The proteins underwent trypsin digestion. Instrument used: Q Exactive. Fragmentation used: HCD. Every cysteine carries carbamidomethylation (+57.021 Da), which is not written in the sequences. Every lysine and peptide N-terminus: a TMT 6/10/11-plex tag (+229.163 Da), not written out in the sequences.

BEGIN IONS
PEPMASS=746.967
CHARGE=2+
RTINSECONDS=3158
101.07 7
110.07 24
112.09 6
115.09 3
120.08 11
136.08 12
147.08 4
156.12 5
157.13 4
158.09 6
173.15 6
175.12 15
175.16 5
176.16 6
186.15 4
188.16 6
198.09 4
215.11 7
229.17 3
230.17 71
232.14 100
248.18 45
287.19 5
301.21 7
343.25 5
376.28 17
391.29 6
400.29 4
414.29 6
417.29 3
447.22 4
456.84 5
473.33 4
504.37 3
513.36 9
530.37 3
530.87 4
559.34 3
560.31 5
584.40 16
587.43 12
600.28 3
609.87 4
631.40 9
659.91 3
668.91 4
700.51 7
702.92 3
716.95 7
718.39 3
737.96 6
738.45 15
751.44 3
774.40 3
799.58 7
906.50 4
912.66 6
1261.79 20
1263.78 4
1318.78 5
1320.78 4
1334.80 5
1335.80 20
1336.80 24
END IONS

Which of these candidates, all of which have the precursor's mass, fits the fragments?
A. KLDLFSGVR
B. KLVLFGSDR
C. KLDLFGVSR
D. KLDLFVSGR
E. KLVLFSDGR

E; KLVLFSDGR.

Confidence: 0.99
Identified fragments:
y2	232.14
cleaved tag	230.17
b7	1261.79
y1	175.12
prec-NH3++	738.45
b1	587.43
immonium F	120.08
b7++	631.40
y2-NH3	215.11
b3	799.58
b2	700.51
prec-H2O++	737.96
immonium R-NH3	112.09
y1-NH3	158.09
b4	912.66
b4++	456.84
y8	906.50
b5++ M+1	530.87
b5++	530.37
b8++	659.91